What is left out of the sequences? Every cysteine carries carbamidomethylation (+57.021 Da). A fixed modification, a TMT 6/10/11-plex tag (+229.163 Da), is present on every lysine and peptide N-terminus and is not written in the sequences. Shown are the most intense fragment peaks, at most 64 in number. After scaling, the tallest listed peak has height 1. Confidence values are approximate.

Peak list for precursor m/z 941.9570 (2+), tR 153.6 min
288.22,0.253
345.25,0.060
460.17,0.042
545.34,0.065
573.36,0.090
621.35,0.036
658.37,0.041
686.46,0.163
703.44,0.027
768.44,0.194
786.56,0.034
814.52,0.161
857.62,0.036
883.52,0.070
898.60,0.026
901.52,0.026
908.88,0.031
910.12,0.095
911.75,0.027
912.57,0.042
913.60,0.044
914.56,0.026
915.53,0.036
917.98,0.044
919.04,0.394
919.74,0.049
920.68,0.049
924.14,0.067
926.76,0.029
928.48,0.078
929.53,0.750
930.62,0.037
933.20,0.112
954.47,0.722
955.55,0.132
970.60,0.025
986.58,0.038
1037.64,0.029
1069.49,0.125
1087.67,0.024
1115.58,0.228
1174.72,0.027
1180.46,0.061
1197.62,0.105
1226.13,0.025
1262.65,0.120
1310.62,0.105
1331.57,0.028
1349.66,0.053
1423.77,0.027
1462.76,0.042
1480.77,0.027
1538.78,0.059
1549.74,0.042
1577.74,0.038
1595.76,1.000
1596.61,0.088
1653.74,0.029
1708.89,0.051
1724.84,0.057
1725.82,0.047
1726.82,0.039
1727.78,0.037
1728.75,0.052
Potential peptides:
- DS(fo)LLQDGEFSMDLR, probable
Modifications: formylation on S2
Chemical formula: C77[13C]4H128N19[15N]O29S
Theoretical neutral mass: 1881.8981 Da
Backbone bonds with an ion: 13 of 13
Ions assigned:
288.22	y2
345.25	b1
460.17	b2
545.34	a3
573.36	b3
621.35	y5
658.37	a4
686.46	b4
703.44	y12-H2O^2
768.44	y6
786.56	a5
814.52	b5
901.52	a6
912.57	b6-NH3
929.53	b6
930.62	b6 iso1
933.20	precursor-H2O^2
954.47	y8
955.55	y8 iso1
986.58	b7
1069.49	y9
1087.67	a8
1115.58	b8
1180.46	y10-NH3
1197.62	y10
1262.65	b9
1310.62	y11
1349.66	b10
1423.77	y12
1462.76	b11-H2O
1480.77	b11
1538.78	y13
1577.74	b12-H2O
1595.76	b12
1596.61	b12 iso1
1708.89	b13

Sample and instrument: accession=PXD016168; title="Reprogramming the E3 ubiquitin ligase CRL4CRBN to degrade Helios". The sample under study is from Homo sapiens. Sample details: run type: fraction series; strain: Jurkat; material: cells; health: T-cell acute lymphoblastic leukemia cell line; time: 4 hours; tmt channels: vehicle (DMSO) x3, ALV1 1 µM, ALV2 1 µM; fraction: 15. The protein sample was treated with trypsin for digestion. Fragmentation: CID; instrument: Orbitrap Fusion Lumos. Fragments were measured at unit resolution, so match them within 0.5 m/z.